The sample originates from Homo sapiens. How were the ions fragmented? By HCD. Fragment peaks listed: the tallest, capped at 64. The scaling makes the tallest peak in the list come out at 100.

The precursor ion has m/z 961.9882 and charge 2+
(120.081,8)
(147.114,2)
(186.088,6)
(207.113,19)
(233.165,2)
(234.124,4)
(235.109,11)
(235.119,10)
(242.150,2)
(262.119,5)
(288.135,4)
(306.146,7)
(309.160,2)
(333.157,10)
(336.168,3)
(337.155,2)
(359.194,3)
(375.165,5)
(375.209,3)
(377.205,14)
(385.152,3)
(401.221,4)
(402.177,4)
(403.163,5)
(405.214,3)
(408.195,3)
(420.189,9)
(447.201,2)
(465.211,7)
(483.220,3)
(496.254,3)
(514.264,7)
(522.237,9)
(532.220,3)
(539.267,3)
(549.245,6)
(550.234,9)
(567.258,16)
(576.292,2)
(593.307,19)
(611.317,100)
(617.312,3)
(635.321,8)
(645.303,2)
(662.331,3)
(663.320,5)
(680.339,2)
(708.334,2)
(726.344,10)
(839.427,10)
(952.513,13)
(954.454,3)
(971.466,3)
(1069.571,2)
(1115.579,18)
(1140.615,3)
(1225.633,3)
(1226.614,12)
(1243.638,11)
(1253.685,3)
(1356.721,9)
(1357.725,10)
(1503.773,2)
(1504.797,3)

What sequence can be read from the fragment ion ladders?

The precursor, m/z 961.9882 with charge state 2+, has neutral mass 1921.962 Da.

y ladder, starting at 19.018 for water plus a proton, read from the C-terminus:
y1 147.114: +128.096 = K
y3 377.205: +230.091 = a gap, perhaps E + T, or M + V
y4 514.264: +137.059 = H
y5 611.317: +97.053 = P
y6 726.344: +115.027 = D
y7 839.427: +113.083 = L/I
y8 952.513: +113.086 = L/I
y9 1115.579: +163.066 = Y
y10 1243.638: +128.059 = Q
y11 1356.721: +113.083 = L/I
Subtracting the last y ion from MH+: 566.25 = residues left unassigned

From the N-terminus, the b series, with one proton (1.007) as its origin:
b2 235.109: +234.102 = a gap, perhaps A + Y, or F + S, or H + P
b3 306.146: +71.037 = A
b4 420.189: +114.043 = N
b5 567.258: +147.069 = F
b6 680.339: +113.081 = L/I
b8 971.466: +291.127 = a gap, perhaps Q + Y

So far the sequence reads <gap 234.102>ANFLQYLLDPH<gap 230.091>K, with masses in place of the unread parts. Leu and Ile weigh the same, so both are written L.

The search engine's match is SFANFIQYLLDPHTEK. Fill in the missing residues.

SF weighs 234.100, for the gap of 234.102.
TE weighs 230.090, for the gap of 230.091.
The whole peptide comes to 1921.957 Da, against 1921.962 measured.

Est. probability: 0.99
Peak labels: 147.114: y_1 | 377.205: y_3 | 514.264: y_4 | 611.317: y_5 | 726.344: y_6 | 839.427: y_7 | 952.513: y_8 | 1115.579: y_9 | 1243.638: y_10 | 1356.721: y_11 | 235.109: b_2 | 306.146: b_3 | 420.189: b_4 | 567.258: b_5 | 680.339: b_6 | 971.466: b_8 | 359.194: y_3-H2O | 496.254: y_4-H2O | 593.307: y_5-H2O | 708.334: y_6-H2O | 1225.633: y_10-H2O | 1226.614: y_10-NH3 | 288.135: b_3-H2O | 402.177: b_4-H2O | 403.163: b_4-NH3 | 549.245: b_5-H2O | 550.234: b_5-NH3 | 662.331: b_6-H2O | 663.320: b_6-NH3 | 207.113: a_2 | 539.267: a_5 | 186.088: int(AN) | 234.124: int(NF-CO) | 235.119: int(PH) | 242.150: int(IQ) | 262.119: int(NF) | 333.157: int(FAN) | 336.168: int(PHT) | 405.214: int(IQY) | 465.211: int(PHTE) | 120.081: F immonium | 1357.725: y_11 isotope